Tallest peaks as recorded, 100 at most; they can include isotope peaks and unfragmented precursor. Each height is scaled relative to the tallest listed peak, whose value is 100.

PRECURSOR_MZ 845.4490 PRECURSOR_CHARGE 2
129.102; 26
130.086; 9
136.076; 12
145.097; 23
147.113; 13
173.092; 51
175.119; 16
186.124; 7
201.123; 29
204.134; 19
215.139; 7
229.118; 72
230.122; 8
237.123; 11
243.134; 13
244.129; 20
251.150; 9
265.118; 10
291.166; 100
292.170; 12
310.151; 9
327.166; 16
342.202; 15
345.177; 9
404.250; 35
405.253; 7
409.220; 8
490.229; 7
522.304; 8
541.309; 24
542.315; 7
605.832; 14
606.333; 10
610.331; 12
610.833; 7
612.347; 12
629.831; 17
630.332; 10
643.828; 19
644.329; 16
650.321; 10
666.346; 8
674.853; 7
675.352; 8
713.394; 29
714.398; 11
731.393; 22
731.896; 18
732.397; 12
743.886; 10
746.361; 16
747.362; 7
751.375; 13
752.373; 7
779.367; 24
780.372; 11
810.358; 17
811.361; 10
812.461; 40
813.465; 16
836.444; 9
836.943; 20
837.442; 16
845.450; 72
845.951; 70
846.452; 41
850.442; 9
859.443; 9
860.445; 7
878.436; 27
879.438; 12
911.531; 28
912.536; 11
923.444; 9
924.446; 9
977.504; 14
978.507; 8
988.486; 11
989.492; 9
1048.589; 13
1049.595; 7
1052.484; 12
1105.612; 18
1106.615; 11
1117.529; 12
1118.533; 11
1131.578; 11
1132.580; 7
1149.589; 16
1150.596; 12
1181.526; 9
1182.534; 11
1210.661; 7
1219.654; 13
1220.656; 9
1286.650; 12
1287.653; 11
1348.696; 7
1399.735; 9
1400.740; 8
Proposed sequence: VELENGHVVTAHISGK (99%)
Molecular formula: C73H120N22O24 | Bond coverage: 14 of 15 | Species: Aliivibrio salmonicida | Order taken from the database: V1-E2
Interpreted peaks: 147.113 y1+ +K, 204.134 y2+ +G, 291.166 y3+ +S, 404.250 y4+ +I, 541.309 y5+ +H, 612.347 y6+ +A, 713.394 y7+ +T, 812.461 y8+ +V, 911.531 y9+ +V, 1048.589 y10+ +H, 1105.612 y11+ +G, 1219.654 y12+ +N, 610.331 y12++, 1348.696 y13+ +E, 674.853 y13++, 731.393 y14++ +L, 229.118 b2+ +VE, 342.202 b3+ +L, 779.367 b7+, 878.436 b8+ +V, 977.504 b9+ +V, 1149.589 b11+ +TA, 1286.650 b12+ +H, 643.828 b12++, 1399.735 b13+ +I, 743.886 b14++ +S, 129.102 y1-H2O+, 130.086 y1-NH3+, 186.124 y2-H2O+, 1131.578 b11-H2O+, 201.123 a2+, 751.375 a7+, 850.442 a8+, 836.444 precursor-H2O++, 836.943 precursor-NH3++, 845.450 precursor++, 145.097 TA-CO internal, 173.092 TA internal, 215.139 EL-CO internal, 243.134 EL internal, 251.150 HI internal, 310.151 TAH internal, 409.220 VTAH internal, 230.122 b2+ M+1, 292.170 y3+ M+1, 405.253 y4+ M+1, 542.315 y5+ M+1, 610.833 y12++ M+1, 644.329 b12++ M+1, 675.352 y13++ M+1, 714.398 y7+ M+1, 731.896 y14++ M+1, 732.397 y14++ M+2, 752.373 a7+ M+1, 780.372 b7+ M+1, 813.465 y8+ M+1, 837.442 precursor-NH3++ M+1, 845.951 precursor++ M+1, 846.452 precursor++ M+2, 879.438 b8+ M+1, 912.536 y9+ M+1, 978.507 b9+ M+1, 1049.595 y10+ M+1, 1106.615 y11+ M+1, 1132.580 b11-H2O+ M+1, 1150.596 b11+ M+1, 1220.656 y12+ M+1, 1287.653 b12+ M+1, 1400.740 b13+ M+1

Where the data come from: Sample origin: Aliivibrio salmonicida LFI1238. Sample conditions: strain: LFI1238; medium: minimal medium with 1% beta-chitin as sole carbon source; time: mid-exponential phase. Proteolytic enzyme: trypsin. Data were collected with HCD fragmentation on Q Exactive.